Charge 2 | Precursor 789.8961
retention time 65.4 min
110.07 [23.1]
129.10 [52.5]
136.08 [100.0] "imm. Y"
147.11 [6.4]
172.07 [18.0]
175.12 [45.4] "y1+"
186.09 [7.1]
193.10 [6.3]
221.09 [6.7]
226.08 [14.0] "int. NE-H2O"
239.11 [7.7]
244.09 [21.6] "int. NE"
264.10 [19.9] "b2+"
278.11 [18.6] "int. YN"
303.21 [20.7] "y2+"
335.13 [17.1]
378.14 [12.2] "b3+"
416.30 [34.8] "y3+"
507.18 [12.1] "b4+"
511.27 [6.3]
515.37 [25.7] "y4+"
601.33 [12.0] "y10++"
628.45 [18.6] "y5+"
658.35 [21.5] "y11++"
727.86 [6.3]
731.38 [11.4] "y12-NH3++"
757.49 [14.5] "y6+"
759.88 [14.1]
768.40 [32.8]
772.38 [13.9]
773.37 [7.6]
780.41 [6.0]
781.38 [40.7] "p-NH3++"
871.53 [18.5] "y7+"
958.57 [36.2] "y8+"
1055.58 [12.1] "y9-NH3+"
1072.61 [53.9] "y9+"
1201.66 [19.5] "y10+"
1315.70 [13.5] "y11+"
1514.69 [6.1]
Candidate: [Carbamyl]-GYNENSNEIVLKR
Est. probability: 85%
Runners-up: none in contention
Mods: carbamylation on the N-terminus
Elemental formula: C66H107N21O24
Precursor error: -1.4 ppm
Cleavages seen: 11 of 12
Species: Nematostella vectensis

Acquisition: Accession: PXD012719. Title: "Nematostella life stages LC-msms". Species sampled: Nematostella vectensis. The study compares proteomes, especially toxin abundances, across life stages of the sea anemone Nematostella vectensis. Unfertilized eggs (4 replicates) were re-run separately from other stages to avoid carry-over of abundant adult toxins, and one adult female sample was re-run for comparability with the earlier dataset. Digested with trypsin. Data were collected with HCD fragmentation on Q Exactive.